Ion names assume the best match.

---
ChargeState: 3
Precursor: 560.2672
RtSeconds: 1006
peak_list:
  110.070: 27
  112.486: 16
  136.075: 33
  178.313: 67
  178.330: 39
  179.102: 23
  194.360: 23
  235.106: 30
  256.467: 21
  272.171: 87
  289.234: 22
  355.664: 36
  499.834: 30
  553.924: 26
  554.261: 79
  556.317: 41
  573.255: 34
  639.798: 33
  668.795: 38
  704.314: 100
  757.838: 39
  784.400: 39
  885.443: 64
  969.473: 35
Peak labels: 110.070: Imm-H; 272.171: y2; 355.664: y6++; 554.261: p-H2O+++; 556.317: b6; 573.255: y5; 639.798: b14++; 704.314: b15++; 969.473: b11
Rank 1: RAASIGPGSGDHGDEPR (strong, 90%)
Chemical formula: C67H107N25O26 | Theoretical neutral mass: 1677.7819 Da | Precursor mass error: -1.3 ppm | Bond coverage: 5 of 16 | Measured neutral mass: 1677.780 Da | Residues whose order the peaks leave open: R1-G6, P7-D11, G13-D14, P16-R17

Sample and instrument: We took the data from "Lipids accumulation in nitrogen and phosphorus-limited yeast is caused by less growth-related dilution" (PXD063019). The study's record names Yarrowia lipolytica and Rhodotorula toruloides. Digestion of the proteins employed trypsin. Tandem mass spectra were obtained by HCD.